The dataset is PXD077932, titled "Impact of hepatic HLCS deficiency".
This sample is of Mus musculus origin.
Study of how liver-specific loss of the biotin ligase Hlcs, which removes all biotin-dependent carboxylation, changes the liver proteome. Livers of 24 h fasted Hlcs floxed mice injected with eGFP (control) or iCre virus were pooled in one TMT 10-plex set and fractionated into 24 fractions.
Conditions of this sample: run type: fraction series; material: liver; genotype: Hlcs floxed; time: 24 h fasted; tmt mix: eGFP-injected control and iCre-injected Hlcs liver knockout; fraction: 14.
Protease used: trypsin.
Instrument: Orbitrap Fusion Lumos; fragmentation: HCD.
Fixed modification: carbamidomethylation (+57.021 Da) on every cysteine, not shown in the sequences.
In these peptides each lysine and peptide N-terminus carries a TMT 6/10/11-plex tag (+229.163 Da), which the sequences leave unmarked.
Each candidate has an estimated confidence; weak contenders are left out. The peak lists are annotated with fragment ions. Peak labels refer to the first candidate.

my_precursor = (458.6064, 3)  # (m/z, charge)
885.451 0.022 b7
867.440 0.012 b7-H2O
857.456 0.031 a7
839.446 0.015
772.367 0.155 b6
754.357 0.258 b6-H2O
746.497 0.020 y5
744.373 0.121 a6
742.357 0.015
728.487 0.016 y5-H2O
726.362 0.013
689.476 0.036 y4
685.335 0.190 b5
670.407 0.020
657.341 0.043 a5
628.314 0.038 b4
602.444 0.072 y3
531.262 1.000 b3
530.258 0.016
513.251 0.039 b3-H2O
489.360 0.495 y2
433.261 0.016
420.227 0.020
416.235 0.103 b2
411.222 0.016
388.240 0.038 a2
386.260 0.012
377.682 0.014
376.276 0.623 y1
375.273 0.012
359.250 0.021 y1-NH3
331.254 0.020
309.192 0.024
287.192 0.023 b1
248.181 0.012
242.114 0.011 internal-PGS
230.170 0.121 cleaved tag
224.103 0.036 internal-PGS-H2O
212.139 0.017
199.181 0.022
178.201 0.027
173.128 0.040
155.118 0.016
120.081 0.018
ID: GEDPGSLIK
Assignment confidence: secure
Elemental formula: C55[13C]8H106N12[15N]2O19; Calculated monoisotopic mass: 1372.7968 Da; Explained intensity: 91%; Cleavages seen: 8 of 8; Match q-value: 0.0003; Protein match: Transmembrane protein 205 (Tmem205, Q91XE8); Position in protein: 4-12